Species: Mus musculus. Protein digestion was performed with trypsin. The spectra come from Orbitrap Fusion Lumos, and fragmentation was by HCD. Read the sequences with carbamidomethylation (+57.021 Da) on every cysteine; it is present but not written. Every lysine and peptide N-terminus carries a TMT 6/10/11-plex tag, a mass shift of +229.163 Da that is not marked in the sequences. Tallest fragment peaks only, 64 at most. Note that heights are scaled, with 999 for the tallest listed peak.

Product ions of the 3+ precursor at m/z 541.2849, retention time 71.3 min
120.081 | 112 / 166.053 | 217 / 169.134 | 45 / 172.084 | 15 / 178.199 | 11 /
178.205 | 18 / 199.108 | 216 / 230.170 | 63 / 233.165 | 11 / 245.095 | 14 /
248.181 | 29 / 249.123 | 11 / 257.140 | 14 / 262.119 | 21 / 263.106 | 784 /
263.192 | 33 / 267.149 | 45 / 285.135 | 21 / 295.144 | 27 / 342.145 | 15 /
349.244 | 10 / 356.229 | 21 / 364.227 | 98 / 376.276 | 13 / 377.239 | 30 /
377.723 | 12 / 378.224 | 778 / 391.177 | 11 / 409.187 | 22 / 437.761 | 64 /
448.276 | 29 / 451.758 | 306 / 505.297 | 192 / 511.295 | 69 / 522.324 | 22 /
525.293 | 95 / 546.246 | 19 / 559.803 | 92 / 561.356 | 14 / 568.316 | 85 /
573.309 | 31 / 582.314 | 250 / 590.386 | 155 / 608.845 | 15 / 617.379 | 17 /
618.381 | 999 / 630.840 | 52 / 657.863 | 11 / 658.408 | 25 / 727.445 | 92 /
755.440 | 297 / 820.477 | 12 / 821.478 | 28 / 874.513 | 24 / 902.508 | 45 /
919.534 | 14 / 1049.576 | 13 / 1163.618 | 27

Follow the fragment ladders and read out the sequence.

The precursor's neutral mass is 1620.833 Da, given m/z 541.2849 and charge 3+.

b series, N-terminal end first, starting from the mass of a proton (1.007):
b1 377.239: +376.232 = F with the terminal +229.16
b2 448.276: +71.037 = A
b3 505.297: +57.021 = G
b4 618.381: +113.084 = L/I
b5 755.440: +137.059 = H
b6 902.508: +147.068 = F
b7 1049.576: +147.068 = F
b8 1163.618: +114.042 = N
Interval from the last b ion to the full peptide (MH+ less H2O): 440.21 = an open gap

Sequence with mass gaps: FAGLHFFN{440.21}. L is written for L/I.

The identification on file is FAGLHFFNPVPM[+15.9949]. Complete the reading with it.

PVPM[+15.9949] weighs 440.209, for the gap of 440.21.
The whole peptide comes to 1620.833 Da, against 1620.833 measured.

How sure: 99%
Fragment matches: [(618.381, "b4+"), (263.106, "y2+"), (378.224, "b5++"), (451.758, "b6++"), (755.440, "b5+"), (582.314, "b8++"), (166.053, "y1+"), (199.108, "y2-CH4SO+"), (505.297, "b3+"), (590.386, "a4+"), (120.081, "imm(F)"), (525.293, "b7++"), (727.445, "a5+"), (230.170, "intact tag"), (630.840, "b9++"), (902.508, "b6+"), (267.149, "internal-FF-CO"), (573.309, "b8-H2O++"), (377.239, "b1+"), (448.276, "b2+"), (1163.618, "b8+"), (295.144, "internal-FF"), (874.513, "a6+"), (409.187, "internal-FFN"), (285.135, "internal-HF"), (262.119, "internal-FN"), (546.246, "internal-HFFN"), (257.140, "internal-HF-CO"), (245.095, "y2-H2O+"), (1049.576, "b7+"), (349.244, "a1+")]